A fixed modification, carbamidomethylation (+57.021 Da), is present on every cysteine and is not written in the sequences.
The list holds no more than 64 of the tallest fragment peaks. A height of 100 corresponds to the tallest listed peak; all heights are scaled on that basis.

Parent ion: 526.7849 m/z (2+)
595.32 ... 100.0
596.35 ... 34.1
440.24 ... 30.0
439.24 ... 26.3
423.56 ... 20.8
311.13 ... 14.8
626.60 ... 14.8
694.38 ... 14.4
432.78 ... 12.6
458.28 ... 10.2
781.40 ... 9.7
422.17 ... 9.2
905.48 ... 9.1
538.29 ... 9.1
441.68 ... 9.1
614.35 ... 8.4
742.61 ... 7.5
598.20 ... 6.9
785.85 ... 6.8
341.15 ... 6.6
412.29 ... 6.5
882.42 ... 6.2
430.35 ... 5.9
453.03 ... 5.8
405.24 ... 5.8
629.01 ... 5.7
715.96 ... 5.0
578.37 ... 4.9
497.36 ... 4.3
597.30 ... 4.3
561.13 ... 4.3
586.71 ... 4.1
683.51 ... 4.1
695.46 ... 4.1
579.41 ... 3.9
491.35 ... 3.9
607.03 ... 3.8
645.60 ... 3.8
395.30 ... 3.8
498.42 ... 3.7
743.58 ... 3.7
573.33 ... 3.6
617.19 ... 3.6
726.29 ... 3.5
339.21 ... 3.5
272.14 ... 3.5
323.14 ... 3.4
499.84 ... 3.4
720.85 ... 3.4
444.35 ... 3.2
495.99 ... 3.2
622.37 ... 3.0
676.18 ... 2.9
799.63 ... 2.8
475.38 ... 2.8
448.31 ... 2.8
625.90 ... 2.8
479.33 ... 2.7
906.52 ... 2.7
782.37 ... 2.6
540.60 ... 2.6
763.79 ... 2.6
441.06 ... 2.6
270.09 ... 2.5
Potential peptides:
#1 GLTSVGVKYE | 0.99
Mods: none | Monoisotopic mass: 1051.5550 Da | Precursor mass error: +0.3 ppm | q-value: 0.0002 | Protein match: Probable mitochondrial import receptor subunit tom40 (tom40, O13656) | Protein positions: 263-272 | Protein's organism: Schizosaccharomyces pombe | Precursor neutral mass: 1051.555 Da | Residues the ladder does not order: G1-L2
Fragment matches:
595.32 ... 100.0 = y(5)
596.35 ... 34.1 = y(5) M+1
440.24 ... 30.0 = b(5)-H2O
439.24 ... 26.3 = y(3)
423.56 ... 20.8 = unassigned
311.13 ... 14.8 = y(2)
626.60 ... 14.8 = unassigned
694.38 ... 14.4 = y(6)
432.78 ... 12.6 = y(8)-H2O 2+
458.28 ... 10.2 = b(5)
781.40 ... 9.7 = y(7)
422.17 ... 9.2 = y(3)-NH3
905.48 ... 9.1 = b(9)
538.29 ... 9.1 = y(4)
441.68 ... 9.1 = y(8) 2+
614.35 ... 8.4 = b(7)
742.61 ... 7.5 = unassigned
598.20 ... 6.9 = unassigned
785.85 ... 6.8 = unassigned
341.15 ... 6.6 = b(4)-H2O
412.29 ... 6.5 = unassigned
882.42 ... 6.2 = y(8)
430.35 ... 5.9 = unassigned
453.03 ... 5.8 = unassigned
405.24 ... 5.8 = unassigned
629.01 ... 5.7 = unassigned
715.96 ... 5.0 = unassigned
578.37 ... 4.9 = unassigned
497.36 ... 4.3 = b(6)-H2O
597.30 ... 4.3 = unassigned
561.13 ... 4.3 = unassigned
586.71 ... 4.1 = unassigned
683.51 ... 4.1 = unassigned
695.46 ... 4.1 = y(6) M+1
579.41 ... 3.9 = unassigned
491.35 ... 3.9 = unassigned
607.03 ... 3.8 = unassigned
645.60 ... 3.8 = unassigned
395.30 ... 3.8 = unassigned
498.42 ... 3.7 = unassigned
743.58 ... 3.7 = unassigned
573.33 ... 3.6 = unassigned
617.19 ... 3.6 = unassigned
726.29 ... 3.5 = unassigned
339.21 ... 3.5 = unassigned
272.14 ... 3.5 = b(3)
323.14 ... 3.4 = unassigned
499.84 ... 3.4 = unassigned
720.85 ... 3.4 = unassigned
444.35 ... 3.2 = unassigned
495.99 ... 3.2 = unassigned
622.37 ... 3.0 = unassigned
676.18 ... 2.9 = unassigned
799.63 ... 2.8 = unassigned
475.38 ... 2.8 = unassigned
448.31 ... 2.8 = unassigned
625.90 ... 2.8 = unassigned
479.33 ... 2.7 = unassigned
906.52 ... 2.7 = b(9) M+1
782.37 ... 2.6 = y(7) M+1
540.60 ... 2.6 = unassigned
763.79 ... 2.6 = unassigned
441.06 ... 2.6 = b(5)-H2O M+1
270.09 ... 2.5 = unassigned

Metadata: The material is from Schizosaccharomyces pombe OY26. Experimental condition: strain: oy26; material: whole cell lysate; extract: in-gel digest with GluC. Proteins were cut into peptides with Glu-C. The mass spectrometer used was LTQ Orbitrap Elite, with CID as the fragmentation method. Low-resolution MS/MS; allow 0.5 m/z on fragment masses.